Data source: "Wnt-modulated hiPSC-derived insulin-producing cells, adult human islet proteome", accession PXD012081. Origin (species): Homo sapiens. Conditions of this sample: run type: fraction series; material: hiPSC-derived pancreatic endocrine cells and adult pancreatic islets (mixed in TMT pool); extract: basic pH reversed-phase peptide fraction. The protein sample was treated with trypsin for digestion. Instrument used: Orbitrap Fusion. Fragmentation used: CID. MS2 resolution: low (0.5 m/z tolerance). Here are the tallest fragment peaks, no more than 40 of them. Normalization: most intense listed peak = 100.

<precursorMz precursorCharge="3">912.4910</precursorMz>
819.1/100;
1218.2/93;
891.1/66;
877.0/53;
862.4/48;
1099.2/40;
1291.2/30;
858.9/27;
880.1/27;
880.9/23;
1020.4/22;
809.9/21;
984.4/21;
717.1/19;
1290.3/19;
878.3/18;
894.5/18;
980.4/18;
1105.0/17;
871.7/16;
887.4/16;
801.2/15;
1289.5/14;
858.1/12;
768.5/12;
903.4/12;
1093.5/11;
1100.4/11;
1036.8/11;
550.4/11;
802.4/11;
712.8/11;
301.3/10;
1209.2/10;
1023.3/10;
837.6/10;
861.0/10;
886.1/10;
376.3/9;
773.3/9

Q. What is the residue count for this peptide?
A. 20 residues long.

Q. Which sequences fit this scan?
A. (tmt)-APEAAVSEDGK(tmt)SDDELLSSK(tmt) 99%

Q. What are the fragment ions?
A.
y(1)	376.3
y(3) or b(9)++	550.4
b(6)	768.5
b(12)++	801.2
y(11)-H2O++	809.9
y(11)++	819.1
b(13)++	858.9
y(12)++	877.0
y(6)-H2O	887.4
b(15)++	980.4
b(8) or y(14)++	984.4
y(7)	1020.4
b(16)++	1036.8
b(17)++	1093.5
b(9)	1099.2
b(9) 13C	1100.4
y(17)++	1105.0
y(19)-H2O++	1209.2
y(19)++	1218.2

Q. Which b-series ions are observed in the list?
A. b6, b9, b12, b13, b15, b16 and b17.

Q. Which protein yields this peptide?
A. Neuron navigator 1 (NAV1, Q8NEY1), residues 188 to 207.